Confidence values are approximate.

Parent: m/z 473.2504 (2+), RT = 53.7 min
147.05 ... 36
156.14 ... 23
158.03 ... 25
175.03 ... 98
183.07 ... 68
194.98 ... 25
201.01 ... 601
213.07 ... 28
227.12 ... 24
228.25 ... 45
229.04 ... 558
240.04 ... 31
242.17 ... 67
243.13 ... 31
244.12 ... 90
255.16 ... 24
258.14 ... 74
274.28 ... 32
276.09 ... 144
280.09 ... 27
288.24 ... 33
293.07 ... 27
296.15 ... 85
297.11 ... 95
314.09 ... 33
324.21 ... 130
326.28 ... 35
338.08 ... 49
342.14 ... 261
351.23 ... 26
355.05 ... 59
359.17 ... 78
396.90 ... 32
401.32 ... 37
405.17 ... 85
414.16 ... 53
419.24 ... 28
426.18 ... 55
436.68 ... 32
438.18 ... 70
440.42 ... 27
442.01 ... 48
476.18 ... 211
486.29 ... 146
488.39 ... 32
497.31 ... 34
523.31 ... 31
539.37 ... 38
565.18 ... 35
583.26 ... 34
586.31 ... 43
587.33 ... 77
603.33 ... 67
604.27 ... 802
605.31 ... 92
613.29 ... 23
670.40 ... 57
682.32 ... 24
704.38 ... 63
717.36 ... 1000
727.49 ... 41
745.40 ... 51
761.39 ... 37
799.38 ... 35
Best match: DLIQAEEK
Conf.: 0.99
Elemental formula: C40H68N10O16
Monoisotopic mass: 944.4815 Da
Cleavages seen: 6 of 7
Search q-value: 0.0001
Precursor neutral mass: 944.486 Da
Assigned peaks: y1 at 147.05, a2 at 201.01, b2 at 229.04, y2-H2O at 258.14, y2 at 276.09, a3 at 314.09, b3-H2O at 324.21, b3 at 342.14, y3 at 405.17, y4 at 476.18, b5-H2O at 523.31, y5-H2O at 586.31, y5 at 604.27, y5 isotope at 605.31, b6 at 670.40, y6 at 717.36, b7 at 799.38

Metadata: The sample analysed here came from Leishmania donovani. Sample conditions: strain: HU3; material: promastigote cells; time: mid-logarithmic growth phase; medium: RPMI with 10% fetal bovine serum and hemin. The sample was digested using trypsin. Tandem mass spectra were obtained on LTQ Orbitrap Velos. The fragment scans are low resolution (about ±0.5 m/z).